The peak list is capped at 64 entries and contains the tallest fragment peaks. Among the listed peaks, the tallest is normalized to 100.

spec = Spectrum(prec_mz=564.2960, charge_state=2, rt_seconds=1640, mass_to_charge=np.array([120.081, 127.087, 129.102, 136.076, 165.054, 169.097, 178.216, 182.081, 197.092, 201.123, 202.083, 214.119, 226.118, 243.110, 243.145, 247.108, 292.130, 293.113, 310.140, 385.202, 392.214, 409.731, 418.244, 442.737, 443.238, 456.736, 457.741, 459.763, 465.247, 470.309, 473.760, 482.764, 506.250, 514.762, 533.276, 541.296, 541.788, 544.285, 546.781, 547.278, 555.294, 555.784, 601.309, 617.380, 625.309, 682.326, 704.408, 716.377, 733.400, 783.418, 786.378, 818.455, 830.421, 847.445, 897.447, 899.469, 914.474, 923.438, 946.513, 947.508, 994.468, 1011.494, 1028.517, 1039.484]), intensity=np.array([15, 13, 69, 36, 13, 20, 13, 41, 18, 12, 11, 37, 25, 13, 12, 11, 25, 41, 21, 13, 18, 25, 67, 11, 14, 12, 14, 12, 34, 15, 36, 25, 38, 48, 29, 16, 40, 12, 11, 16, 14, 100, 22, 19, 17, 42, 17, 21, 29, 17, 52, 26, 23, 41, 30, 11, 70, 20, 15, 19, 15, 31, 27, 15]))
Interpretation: VNKKFSNQY - 99%
Formula: C51H78N14O15 | Monoisotopic mass: 1126.5771 Da | Mass error: +0.3 ppm | Bonds covered: 8 of 8 | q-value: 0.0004 | Protein: Ras-related protein Rab-7a (RAB7A, P51149) | Location: 29-37 | Organism: Homo sapiens | Observed mass: 1126.577 Da
Assignments: 120.081 is Imm-F | 136.076 is Imm-Y | 182.081 is y1 | 197.092 is b2-NH3 | 202.083 is int SN | 214.119 is b2 | 243.110 is int NQ | 243.145 is int NK | 292.130 is y2-H2O | 293.113 is y2-NH3 | 310.140 is y2 | 409.731 is b7²⁺ | 457.741 is y7²⁺ | 465.247 is b8-NH3²⁺ | 470.309 is b4 | 473.760 is b8²⁺ | 506.250 is y8-NH3²⁺ | 514.762 is y8²⁺ | 555.294 is p-H2O²⁺ | 555.784 is p-NH3²⁺ | 617.380 is b5 | 704.408 is b6 | 786.378 is y6 | 818.455 is b7 | 897.447 is y7-NH3 | 914.474 is y7 | 946.513 is b8 | 1011.494 is y8-NH3 | 1028.517 is y8

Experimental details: The sample analysed here came from Homo sapiens. HLA-I immunoprecipitation from isolated hepatocytes; peptides eluted with 0.15% TFA, 10 kDa filtered, C18/HLB desalted; nanoLC (50 cm C18, 2 h gradient) on Orbitrap Fusion Lumos, positive mode, DDA with HCD fragmentation. The peptides were analyzed without enzymatic digestion. How were the spectra acquired? On Orbitrap Fusion Lumos, using HCD.